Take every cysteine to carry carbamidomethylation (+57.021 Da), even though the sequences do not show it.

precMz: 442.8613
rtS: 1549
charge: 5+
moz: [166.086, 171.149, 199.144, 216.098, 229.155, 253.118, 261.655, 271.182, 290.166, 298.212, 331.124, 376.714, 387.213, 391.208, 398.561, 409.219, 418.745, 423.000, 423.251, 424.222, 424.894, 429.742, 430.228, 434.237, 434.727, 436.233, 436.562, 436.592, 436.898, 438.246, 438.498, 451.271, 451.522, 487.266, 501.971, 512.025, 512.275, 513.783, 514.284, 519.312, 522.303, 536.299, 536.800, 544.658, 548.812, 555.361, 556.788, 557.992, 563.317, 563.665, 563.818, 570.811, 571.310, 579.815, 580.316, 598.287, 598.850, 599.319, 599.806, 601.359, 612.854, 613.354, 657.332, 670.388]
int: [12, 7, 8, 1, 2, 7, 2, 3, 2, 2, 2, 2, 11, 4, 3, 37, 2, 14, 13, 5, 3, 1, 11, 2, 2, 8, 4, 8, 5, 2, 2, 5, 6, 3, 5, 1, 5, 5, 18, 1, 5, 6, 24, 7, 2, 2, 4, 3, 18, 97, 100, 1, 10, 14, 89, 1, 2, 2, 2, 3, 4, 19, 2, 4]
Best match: HASLIGQSQPKYKGKISRVL (weak)
Neutral mass: 2209.270 Da
Fragment ions:
m/z 501.971: y13+++
m/z 544.658: y14+++
m/z 563.665: y15+++
m/z 601.359: y16+++
m/z 409.219: b4
m/z 522.303: b5
m/z 261.655: b5++
m/z 290.166: b6++
m/z 391.208: b4-H2O

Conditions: Organism(s): Chlamydomonas reinhardtii. Co-fractionation and crosslinking mass spectrometry to discover conserved protein complexes in Chlamydomonas reinhardtii. A native cell extract was separated by size exclusion chromatography. Each fraction was crosslinked with DSSO and digested with trypsin or chymotrypsin, and each digest was run twice. The digest was prepared with chymotrypsin. Measured on Orbitrap Fusion Lumos (CID).